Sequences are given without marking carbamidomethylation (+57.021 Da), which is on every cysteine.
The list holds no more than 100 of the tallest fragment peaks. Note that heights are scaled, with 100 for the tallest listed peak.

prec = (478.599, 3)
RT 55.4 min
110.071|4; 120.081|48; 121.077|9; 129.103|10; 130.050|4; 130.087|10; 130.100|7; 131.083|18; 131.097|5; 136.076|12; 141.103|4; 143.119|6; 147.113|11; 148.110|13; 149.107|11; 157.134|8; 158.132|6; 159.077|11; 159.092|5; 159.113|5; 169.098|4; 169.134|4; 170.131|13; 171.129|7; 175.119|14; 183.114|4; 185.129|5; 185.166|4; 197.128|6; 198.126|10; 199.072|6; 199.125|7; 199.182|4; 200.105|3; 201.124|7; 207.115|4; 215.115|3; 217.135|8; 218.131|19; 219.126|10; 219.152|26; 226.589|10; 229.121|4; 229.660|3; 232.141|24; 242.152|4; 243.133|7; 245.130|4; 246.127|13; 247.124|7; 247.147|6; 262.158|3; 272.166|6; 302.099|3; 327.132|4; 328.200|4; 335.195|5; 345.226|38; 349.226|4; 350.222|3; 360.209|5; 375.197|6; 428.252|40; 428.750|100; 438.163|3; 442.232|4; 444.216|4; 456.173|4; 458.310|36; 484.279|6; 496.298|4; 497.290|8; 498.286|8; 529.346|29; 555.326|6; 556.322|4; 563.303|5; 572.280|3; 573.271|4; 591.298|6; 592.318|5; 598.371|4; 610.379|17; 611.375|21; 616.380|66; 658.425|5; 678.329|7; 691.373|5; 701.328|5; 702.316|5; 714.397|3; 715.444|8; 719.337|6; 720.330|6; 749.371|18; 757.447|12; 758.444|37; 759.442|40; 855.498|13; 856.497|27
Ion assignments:
- imm(F), 120.081
- y1, 175.119
- y2-NH3, 215.115
- a2, 219.152
- y4(2+), 229.660
- y2, 232.141
- b2, 247.147
- y3-NH3, 328.200
- y3, 345.226
- y7-H2O(2+), 349.226
- y4, 458.310
- y5, 529.346
- b6-H2O, 572.280
- b6-NH3, 573.271
- y6-H2O, 598.371
- y6, 616.380
- b7-H2O, 701.328
- b7-NH3, 702.316
- y7, 715.444
- b7, 719.337
Ranked matches:
* FVQAGSEVSALLGR: almost certain
Modified residues: none
Calculated monoisotopic mass: 1432.7674 Da
Bonds covered: 8 of 13
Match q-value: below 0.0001
Protein's organism: Arabidopsis thaliana

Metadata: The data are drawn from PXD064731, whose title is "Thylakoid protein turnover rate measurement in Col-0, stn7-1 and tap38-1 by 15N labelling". Organism(s): Arabidopsis thaliana. The sample: strain: Col-0; genotype: wild type; treatment: 15N metabolic labelling. Peptides were generated by digestion with trypsin. The fragmentation method was HCD, and the measurements were made on Orbitrap Exploris 240.